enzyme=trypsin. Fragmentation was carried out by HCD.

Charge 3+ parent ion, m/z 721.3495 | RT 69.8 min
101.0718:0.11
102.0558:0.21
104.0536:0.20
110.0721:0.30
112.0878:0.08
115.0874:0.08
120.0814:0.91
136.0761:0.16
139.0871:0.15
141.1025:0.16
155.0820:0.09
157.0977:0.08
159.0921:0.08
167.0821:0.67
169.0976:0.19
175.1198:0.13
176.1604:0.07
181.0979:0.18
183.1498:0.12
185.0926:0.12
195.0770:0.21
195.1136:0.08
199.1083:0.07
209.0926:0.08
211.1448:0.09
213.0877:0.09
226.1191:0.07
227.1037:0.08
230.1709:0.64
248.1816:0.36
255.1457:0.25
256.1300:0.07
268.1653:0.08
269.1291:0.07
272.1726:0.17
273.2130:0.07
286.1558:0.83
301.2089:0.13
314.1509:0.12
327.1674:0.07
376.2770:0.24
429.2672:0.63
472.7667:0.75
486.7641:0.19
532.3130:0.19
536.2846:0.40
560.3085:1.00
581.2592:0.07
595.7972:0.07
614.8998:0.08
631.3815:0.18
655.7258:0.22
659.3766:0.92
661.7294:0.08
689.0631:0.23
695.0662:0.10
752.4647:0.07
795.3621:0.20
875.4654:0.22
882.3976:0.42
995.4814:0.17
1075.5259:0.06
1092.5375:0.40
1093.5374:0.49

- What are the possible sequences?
  (+229.16)-AQMVFS(+79.97)PPLSGSDTYPR
Confidence: near certain, 99%
Competing matches: none close

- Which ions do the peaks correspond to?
  Imm-Q 101.0718
Imm-M 104.0536
Imm-R-NH3 112.0878
Imm-F 120.0814
Imm-Y 136.0761
y1 175.1198
int(PL-CO) 183.1498
int(PP) 195.1136
int(PL) 211.1448
whole tag 230.1709
y2-NH3 255.1457
y2 272.1726
a1 273.2130
b1 301.2089
b2 429.2672
a3 532.3130
y4 536.2846
b3 560.3085
a4 631.3815
b4 659.3766
y7 795.3621
b6-H3PO4 875.4654
y8 882.3976
y9 995.4814
y10 1092.5375
y10 iso1 1093.5374

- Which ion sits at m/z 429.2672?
  The signal at m/z 429.2672 is annotated b2: the first 2 residues (AQ), charge 1+.

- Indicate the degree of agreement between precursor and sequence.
  Calculated m/z: 721.3445; error: +6.9 ppm.

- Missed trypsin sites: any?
  It has none.

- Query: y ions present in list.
  y1, y2, y4, y7, y8, y9 and y10.